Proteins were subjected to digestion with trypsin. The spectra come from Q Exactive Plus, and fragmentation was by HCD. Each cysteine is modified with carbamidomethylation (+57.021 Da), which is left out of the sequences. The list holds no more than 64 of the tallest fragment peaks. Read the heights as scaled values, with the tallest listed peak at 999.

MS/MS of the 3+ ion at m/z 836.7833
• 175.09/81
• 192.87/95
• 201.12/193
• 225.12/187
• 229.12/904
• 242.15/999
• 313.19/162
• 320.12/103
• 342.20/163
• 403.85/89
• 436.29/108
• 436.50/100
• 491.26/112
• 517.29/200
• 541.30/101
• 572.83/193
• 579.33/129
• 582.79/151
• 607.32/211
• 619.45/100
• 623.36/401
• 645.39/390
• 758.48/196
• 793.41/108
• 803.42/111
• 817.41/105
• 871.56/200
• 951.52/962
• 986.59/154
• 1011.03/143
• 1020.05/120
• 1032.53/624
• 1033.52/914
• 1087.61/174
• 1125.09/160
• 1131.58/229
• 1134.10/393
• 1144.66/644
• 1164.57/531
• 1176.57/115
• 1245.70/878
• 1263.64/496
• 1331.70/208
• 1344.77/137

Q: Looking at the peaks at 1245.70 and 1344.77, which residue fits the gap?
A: It works out to 99.07, which fits valine (V) (residue mass 99.07).

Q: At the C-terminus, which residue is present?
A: That is lysine (K).

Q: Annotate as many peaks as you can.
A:
517.29 → y(4)
645.39 → y(5) +K
758.48 → y(6) +I
871.56 → y(7) +L
436.29 → y(7) 2+
986.59 → y(8) +D
1144.66 → y(10) +GT
572.83 → y(10) 2+
1245.70 → y(11) +T
623.36 → y(11) 2+
1344.77 → y(12) +V
951.52 → y(17) 2+
1020.05 → y(18) 2+ +H
1134.10 → y(20) 2+ +VE
242.15 → b(2) +IQ
607.32 → b(5) +VEH
1033.52 → b(9)
1164.57 → b(10) +M
582.79 → b(10) 2+
1263.64 → b(11) +V
1125.09 → b(20) 2+
1011.03 → y(18)-H2O 2+
225.12 → b(2)-NH3
201.12 → internal-VT
229.12 → internal-VE
342.20 → internal-DLI

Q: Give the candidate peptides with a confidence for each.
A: IQVEHPVTEMVTGTDLIKEQIK
Confidence in the match: 99%

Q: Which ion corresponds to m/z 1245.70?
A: For m/z 1245.70, the assignment is y(11): the last 11 residues (TGTDLIKEQIK), charge 1+.

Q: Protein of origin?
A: Biotin carboxylase 1 (accC1, P49787, Bacillus subtilis), residues 294 to 315.

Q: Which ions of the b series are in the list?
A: b2, b5, b9, b10, b11 and b20.